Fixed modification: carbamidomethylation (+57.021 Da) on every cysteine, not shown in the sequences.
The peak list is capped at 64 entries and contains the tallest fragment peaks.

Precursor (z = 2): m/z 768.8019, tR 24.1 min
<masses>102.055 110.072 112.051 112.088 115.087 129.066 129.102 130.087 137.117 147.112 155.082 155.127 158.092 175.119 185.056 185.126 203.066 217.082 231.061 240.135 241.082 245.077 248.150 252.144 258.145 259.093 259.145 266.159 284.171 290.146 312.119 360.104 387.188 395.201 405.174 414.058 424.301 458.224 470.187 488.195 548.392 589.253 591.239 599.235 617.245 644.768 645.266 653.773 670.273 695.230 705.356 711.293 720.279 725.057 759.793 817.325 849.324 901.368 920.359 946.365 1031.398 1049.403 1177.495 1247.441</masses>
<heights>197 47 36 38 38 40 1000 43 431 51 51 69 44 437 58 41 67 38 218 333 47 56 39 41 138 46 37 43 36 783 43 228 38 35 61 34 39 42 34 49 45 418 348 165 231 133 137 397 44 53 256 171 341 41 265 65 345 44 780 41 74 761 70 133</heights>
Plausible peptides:
1. DDEKEAEEGEDDR, 99%
Formula: C58H89N17O32
Precursor mass error: +2.1 ppm
Intensity explained: 73%
Order taken from the database: G9-E10
Annotated peaks:
- 290.146: y2
- 920.359: y8
- 1049.403: y9
- 175.119: y1
- 589.253: y10^2
- 653.773: y11^2
- 591.239: y5
- 849.324: y7
- 720.279: y6
- 240.135: int(EK-H2O)
- 759.793: prec-H2O^2
- 617.245: b5
- 360.104: b3
- 231.061: b2
- 102.055: E immonium
- 711.293: y12^2
- 599.235: b5-H2O
- 258.145: int(EK)
- 645.266: y11-NH3^2
- 644.768: y11-H2O^2
- 1031.398: y9-H2O
- 1177.495: y10
- 203.066: a2
- 817.325: b7
- 405.174: y3
- 245.077: int(DE)
- 488.195: b4
- 241.082: int(EE-H2O)
- 259.093: int(EE)
- 158.092: y1-NH3
- 670.273: b6-H2O
- 458.224: int(EKEA)
- 946.365: b8
- 217.082: int(DE-CO)
- 387.188: int(EKE)
- 112.088: R-NH3 immonium
- 470.187: b4-H2O

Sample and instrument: The specimen is from Homo sapiens. The sample was digested using trypsin. Which fragmentation method? HCD.